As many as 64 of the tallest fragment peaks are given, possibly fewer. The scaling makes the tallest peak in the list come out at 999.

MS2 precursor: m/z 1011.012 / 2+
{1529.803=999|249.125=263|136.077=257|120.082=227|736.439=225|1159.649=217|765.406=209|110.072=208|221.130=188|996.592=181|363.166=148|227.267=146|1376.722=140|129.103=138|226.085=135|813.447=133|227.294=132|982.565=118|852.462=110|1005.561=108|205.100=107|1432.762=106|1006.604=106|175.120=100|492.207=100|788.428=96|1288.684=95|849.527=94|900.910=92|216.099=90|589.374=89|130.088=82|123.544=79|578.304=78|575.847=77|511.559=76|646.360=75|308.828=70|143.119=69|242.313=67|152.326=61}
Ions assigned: y(1) +R at 175.120 | y(5) at 589.374 | y(6) +F at 736.439 | y(7) +I at 849.527 | y(8) +F at 996.592 | y(9) +Y at 1159.649 | y(10) +E at 1288.684 | y(12) +GS at 1432.762 | y(13) +P at 1529.803 | y(13)(2+) at 765.406 | b(2) +TF at 249.125 | b(3) +N at 363.166 | b(4) +E at 492.207 | a(2) at 221.130 | immonium F at 120.082 | immonium Y at 136.077
Putative IDs:
- TFNEPGSEYFIFLLSTR: 0.99
Chemical formula: C95H137N21O28
Explained intensity: 57%
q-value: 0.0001
Taxon: Homo sapiens
Measured neutral mass: 2020.009 Da

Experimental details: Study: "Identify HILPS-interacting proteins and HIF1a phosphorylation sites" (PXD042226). The sample was taken from Homo sapiens. Sample conditions: material: RNA pull-down eluate; treatment: bait: biotinylated sense HILPS RNA. Protein digestion was performed with trypsin. Spectra were acquired by HCD fragmentation; the instrument was Q Exactive.